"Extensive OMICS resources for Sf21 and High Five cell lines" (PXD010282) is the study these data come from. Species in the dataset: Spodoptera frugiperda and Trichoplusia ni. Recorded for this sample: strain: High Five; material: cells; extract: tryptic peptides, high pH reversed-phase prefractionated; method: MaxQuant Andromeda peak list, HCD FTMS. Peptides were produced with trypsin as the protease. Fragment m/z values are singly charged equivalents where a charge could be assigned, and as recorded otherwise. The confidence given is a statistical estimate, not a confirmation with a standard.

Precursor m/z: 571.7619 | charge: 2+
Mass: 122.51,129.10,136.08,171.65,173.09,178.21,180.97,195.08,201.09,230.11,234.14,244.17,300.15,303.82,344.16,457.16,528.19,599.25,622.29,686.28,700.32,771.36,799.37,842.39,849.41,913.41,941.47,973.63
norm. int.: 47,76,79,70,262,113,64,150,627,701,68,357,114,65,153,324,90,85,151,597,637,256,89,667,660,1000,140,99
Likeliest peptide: TQNLSMM[Oxidation]SSK - 55%; else TQNLSM[Oxidation]MSSK - 45%
The fragments leave the site open.
Fragment assignments, taking the likeliest candidate:
ion	m/z
y2	234.14
y5	599.25
y6	686.28
y7	799.37
y8	913.41
b2	230.11
b3	344.16
y1-H2O	129.10
y8-CH4SO	849.41